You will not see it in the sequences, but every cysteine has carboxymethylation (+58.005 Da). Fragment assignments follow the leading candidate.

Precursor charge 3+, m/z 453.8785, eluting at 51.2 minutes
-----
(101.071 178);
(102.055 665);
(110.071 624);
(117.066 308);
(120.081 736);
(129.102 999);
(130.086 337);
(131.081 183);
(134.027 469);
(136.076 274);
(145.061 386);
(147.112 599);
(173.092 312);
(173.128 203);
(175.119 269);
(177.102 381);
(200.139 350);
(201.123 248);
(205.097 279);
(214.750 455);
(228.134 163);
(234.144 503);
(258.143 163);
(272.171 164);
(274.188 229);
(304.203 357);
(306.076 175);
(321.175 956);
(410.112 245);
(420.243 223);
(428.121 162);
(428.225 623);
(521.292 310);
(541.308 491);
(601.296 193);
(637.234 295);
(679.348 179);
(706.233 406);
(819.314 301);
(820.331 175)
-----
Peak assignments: 102.055: Imm-E; 110.071: Imm-H; 129.102: y1-H2O; 130.086: y1-NH3; 147.112: y1; 177.102: y3-H2O++; 234.144: y2; 428.225: y4; 541.308: y5; 706.233: b6; 819.314: b7
Rank 1: KGDDCELLGHSK - 90%
Chemical formula: C55H90N16O22S
Theoretical neutral mass: 1358.6136 Da
Bonds covered: 5 of 11
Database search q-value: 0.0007
Species: Callithrix jacchus

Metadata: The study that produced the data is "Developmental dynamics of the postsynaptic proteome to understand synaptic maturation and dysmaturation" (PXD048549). Species listed for the study: Callithrix jacchus and Mus musculus. Sample details: health: normal; time: adult; extract: postsynaptic density fraction. The peptides result from digestion with trypsin. Instrument: Q Exactive HF-X (fragmentation by HCD).